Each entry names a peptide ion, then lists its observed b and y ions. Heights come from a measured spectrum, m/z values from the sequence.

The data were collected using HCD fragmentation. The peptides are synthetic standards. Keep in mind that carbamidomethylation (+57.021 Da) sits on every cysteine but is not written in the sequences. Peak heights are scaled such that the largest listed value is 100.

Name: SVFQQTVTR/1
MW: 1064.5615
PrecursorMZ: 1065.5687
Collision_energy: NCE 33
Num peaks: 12
175.119 100 y1+
187.108 21 b2+
276.167 24 y2+
334.176 28 b3+
375.235 15 y3+
462.235 38 b4+
476.283 15 y4+
590.293 29 b5+
691.341 32 b6+
732.400 10 y6+
790.409 8 b7+
879.468 9 y7+

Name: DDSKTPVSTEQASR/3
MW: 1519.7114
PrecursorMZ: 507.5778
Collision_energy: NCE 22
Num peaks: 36
175.119 4 y1+
231.061 30 b2+
231.127 9 y4++
262.151 19 y2+
295.648 11 y5++
318.093 3 b3+
322.648 36 b6++
333.188 43 y3+
346.172 37 y6++
372.182 25 b7++
389.688 42 y7++
415.698 16 b8++
446.188 8 b4+
461.247 100 y4+
466.222 4 b9++
487.749 7 y9++
530.743 10 b10++
538.273 4 y10++
547.236 12 b5+
590.289 50 y5+
594.773 8 b11++
602.320 6 y11++
630.291 7 b12++
644.289 20 b6+
645.836 42 y12++
673.807 1 b13++
691.337 29 y6+
703.350 2 y13++
743.357 47 b7+
778.369 58 y7+
830.389 17 b8+
877.437 1 y8+
931.437 8 b9+
974.490 2 y9+
1060.479 4 b10+
1075.538 1 y10+

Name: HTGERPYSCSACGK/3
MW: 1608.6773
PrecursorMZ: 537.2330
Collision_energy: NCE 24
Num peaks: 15
147.113 2 y1+
204.134 6 y2+
239.114 23 b2+
291.143 5 b5++
364.165 2 y3+
515.210 2 y9++
522.234 5 y5+
593.261 4 y10++
623.767 6 b11++
686.293 82 y12++
703.782 7 b12++
732.293 12 b13++
736.816 100 y13++
769.297 1 y7+
1029.413 2 y9+

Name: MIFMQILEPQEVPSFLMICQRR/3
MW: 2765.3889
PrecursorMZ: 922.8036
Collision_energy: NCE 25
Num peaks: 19
245.132 11 b2+
392.200 18 b3+
523.241 4 b4+
651.299 10 b5+
654.339 4 y10++
703.873 2 y11++
764.383 16 b6+
768.395 1 y12++
832.424 4 y13++
877.467 5 b7+
880.950 100 y14++
945.472 41 y15++
1002.014 66 y16++
1006.510 6 b8+
1058.556 29 y17++
1122.585 20 y18++
1123.586 14 y8+
1188.105 11 y19++
1261.640 9 y20++

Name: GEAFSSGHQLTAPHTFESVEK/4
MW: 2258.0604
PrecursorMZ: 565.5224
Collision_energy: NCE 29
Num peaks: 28
147.113 17 y1+
187.071 73 b2+
258.108 26 b3+
276.155 5 y2+
405.177 2 b4+
462.256 4 y4+
488.740 2 y8++
537.267 23 y9++
541.942 7 y14+++
560.950 6 y15+++
572.785 5 y10++
589.960 19 y16+++
591.298 5 y5+
618.971 80 y17+++
623.309 7 y11++
661.978 14 b19+++
667.994 73 y18+++
679.851 7 y12++
691.673 100 y19+++
738.367 9 y6+
743.880 6 y13++
812.410 5 y14++
839.415 13 y7+
840.921 4 y15++
884.437 5 y16++
927.953 10 y17++
1001.487 3 y18++
1073.526 4 y9+

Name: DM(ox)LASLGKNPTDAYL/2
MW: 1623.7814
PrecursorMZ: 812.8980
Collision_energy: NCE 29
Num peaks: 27
132.102 4 y1+
263.070 100 b2+
295.165 46 y2+
376.154 74 b3+
447.191 36 b4+
473.737 2 b9++
522.263 2 b10++
534.223 13 b5+
572.787 3 b11++
582.277 2 y5+
630.300 18 b12++
647.307 8 b6+
665.819 17 b13++
679.330 20 y6+
704.328 5 b7+
793.373 5 y7+
832.423 4 b8+
921.468 6 y8+
946.466 19 b9+
978.489 25 y9+
1091.573 9 y10+
1144.567 5 b11+
1178.605 20 y11+
1249.642 11 y12+
1259.594 5 b12+
1330.631 10 b13+
1362.726 3 y13+

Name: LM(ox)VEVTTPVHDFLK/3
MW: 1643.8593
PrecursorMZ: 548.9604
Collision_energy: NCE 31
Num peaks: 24
147.113 30 y1+
260.197 8 y2+
261.127 81 b2+
330.179 13 y5++
360.195 15 b3+
407.265 10 y3+
428.240 63 y7++
478.764 20 y8++
489.238 18 b4+
522.292 16 y4+
529.287 13 y9++
578.822 26 y10++
588.306 14 b5+
643.343 24 y11++
659.351 43 y5+
689.354 7 b6+
692.877 38 y12++
758.420 13 y6+
766.395 15 y13++
855.472 100 y7+
956.520 21 y8+
1057.568 33 y9+
1156.636 15 y10+
1285.679 7 y11+

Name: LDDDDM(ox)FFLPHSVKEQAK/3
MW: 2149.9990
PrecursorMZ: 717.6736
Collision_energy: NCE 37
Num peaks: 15
147.113 25 y1+
218.150 12 y2+
229.118 30 b2+
344.145 8 b3+
346.208 8 y3+
463.756 29 y8++
475.251 16 y4+
512.283 47 y9++
603.346 24 y5+
702.414 15 y6+
789.446 50 y7+
926.505 24 y8+
1023.558 100 y9+
1136.642 14 y10+
1283.711 10 y11+

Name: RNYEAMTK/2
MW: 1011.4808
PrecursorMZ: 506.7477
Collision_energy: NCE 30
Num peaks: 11
147.113 84 y1+
248.160 61 y2+
317.651 8 b5++
379.201 8 y3+
433.695 8 b7++
434.215 7 b3+
450.238 17 y4+
563.257 28 b4+
634.294 75 b5+
765.335 100 b6+
866.383 35 b7+

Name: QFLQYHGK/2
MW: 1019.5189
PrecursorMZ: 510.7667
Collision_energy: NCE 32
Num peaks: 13
147.113 37 y1+
204.134 90 y2+
276.134 17 b2+
341.193 86 y3+
373.203 28 y6++
389.218 22 b3+
437.714 9 b7++
446.737 5 y7++
504.257 82 y4+
632.315 58 y5+
745.399 100 y6+
874.421 5 b7+
892.468 19 y7+